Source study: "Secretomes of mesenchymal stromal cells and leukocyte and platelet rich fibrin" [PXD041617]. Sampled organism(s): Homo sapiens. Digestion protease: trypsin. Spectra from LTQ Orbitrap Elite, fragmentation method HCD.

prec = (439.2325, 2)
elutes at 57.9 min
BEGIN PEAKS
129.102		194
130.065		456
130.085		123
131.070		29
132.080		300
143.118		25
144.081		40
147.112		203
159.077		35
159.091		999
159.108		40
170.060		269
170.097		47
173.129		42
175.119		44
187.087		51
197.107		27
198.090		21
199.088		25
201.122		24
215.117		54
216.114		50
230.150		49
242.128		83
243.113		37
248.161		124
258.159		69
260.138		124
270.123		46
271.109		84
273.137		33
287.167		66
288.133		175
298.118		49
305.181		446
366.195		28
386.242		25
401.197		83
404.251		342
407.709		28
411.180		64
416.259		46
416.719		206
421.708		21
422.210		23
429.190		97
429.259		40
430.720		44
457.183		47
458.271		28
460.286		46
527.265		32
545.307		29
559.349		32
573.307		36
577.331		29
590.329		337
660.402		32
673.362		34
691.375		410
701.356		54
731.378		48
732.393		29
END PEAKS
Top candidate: WTWVGTK
P(correct): 0.99
Not ruled out: nothing close
Mods: none
Molecular formula: C43H60N10O10
Explained intensity: 55%
Bonds covered: 6 of 6
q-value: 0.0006
Protein: P-selectin (SELP, P16109)
Protein positions: 101-107
Taxon: Homo sapiens
Neutral mass: 876.450 Da
Matched peaks: 147.112 [y1], 248.161 [y2], 305.181 [y3], 404.251 [y4], 590.329 [y5], 691.375 [y6], 288.133 [b2], 129.102 [y1-H2O], 130.085 [y1-NH3], 230.150 [y2-H2O], 386.242 [y4-H2O], 573.307 [y5-NH3], 673.362 [y6-H2O], 270.123 [b2-H2O], 260.138 [a2], 430.720 [prec-NH3++], 159.077 [internal-GT], 159.091 [immonium W]